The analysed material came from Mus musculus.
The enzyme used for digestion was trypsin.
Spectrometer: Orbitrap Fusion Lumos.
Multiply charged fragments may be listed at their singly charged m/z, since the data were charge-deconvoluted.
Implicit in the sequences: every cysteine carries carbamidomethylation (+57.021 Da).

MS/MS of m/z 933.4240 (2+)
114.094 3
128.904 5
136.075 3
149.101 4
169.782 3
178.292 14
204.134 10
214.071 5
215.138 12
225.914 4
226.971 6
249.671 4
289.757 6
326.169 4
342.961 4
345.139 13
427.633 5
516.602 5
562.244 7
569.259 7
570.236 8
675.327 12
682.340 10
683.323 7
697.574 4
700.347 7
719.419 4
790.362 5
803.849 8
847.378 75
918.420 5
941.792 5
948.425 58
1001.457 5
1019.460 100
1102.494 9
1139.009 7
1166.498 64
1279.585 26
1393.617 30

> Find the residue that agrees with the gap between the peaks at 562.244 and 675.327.
Subtraction gives 113.083, which matches the residue mass of leucine or isoleucine (L/I) (113.084).

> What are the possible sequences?
EITENLM[+15.9949]ATGDLDQDGK
Conf.: very high, 99%

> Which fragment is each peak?
y2 +GK = 204.13, y5 +DQD = 562.24, y6 +L = 675.33, y7 +D = 790.36, y9 +TG = 948.43, y11 +M[+15.9949]A = 1166.50, y12 +L = 1279.59, y13 +N = 1393.62, b6 = 700.35, b7 +M[+15.9949] = 847.38, b8 +A = 918.42, b9 +T = 1019.46, y11-64 = 1102.49, y15-17^2 = 803.85, b3-18 = 326.17, b5-18 = 569.26, b5-17 = 570.24, b6-18 = 682.34, b6-17 = 683.32, b9-18 = 1001.46, a2 = 215.14, internal TEN = 345.14

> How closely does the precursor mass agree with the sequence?
The calculated m/z comes out at 933.4253, for an error of -1.4 ppm.